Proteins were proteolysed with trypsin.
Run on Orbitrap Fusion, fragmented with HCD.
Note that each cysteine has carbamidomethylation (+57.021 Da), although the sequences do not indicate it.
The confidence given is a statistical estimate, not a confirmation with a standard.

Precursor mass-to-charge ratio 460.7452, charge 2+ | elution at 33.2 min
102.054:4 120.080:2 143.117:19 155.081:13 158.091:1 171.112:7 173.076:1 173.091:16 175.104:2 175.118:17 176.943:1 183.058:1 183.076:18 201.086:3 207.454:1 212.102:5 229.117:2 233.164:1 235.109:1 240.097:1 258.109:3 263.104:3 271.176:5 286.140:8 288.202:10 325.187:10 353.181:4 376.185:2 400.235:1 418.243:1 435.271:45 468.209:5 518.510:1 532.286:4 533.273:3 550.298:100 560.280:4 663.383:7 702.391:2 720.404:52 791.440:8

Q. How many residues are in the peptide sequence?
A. Its length is 8 residues.

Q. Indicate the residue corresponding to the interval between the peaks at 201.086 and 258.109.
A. The spacing comes out at 57.023. That corresponds to glycine (G), residue mass 57.021.

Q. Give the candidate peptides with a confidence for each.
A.
1) EAGLDFLR: 0.99

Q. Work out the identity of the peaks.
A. a1 = 102.054, Imm-F = 120.080, internal GL-CO = 143.117, y1-NH3 = 158.091, internal GL = 171.112, a2 = 173.091, y1 = 175.118, b2-H2O = 183.076, b2 = 201.086, internal LD = 229.117, internal DF-CO = 235.109, b3-H2O = 240.097, b3 = 258.109, internal DF = 263.104, y2-NH3 = 271.176, internal GLD = 286.140, y2 = 288.202, b4-H2O = 353.181, internal LDF = 376.185, y3-NH3 = 418.243, y3 = 435.271, b5-H2O = 468.209, y4-H2O = 532.286, y4-NH3 = 533.273, y4 = 550.298, y5 = 663.383, y6-H2O = 702.391, y6 = 720.404, y7 = 791.440

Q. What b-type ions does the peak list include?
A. b2 and b3.

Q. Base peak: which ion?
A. m/z 550.298 is identified as y4, representing the last 4 residues (DFLR), charge 1+.

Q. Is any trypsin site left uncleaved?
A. There are none.

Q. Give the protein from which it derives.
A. (S)-mandelate dehydrogenase (mdlB2, A0A0D8FUE4), residues 165 to 172.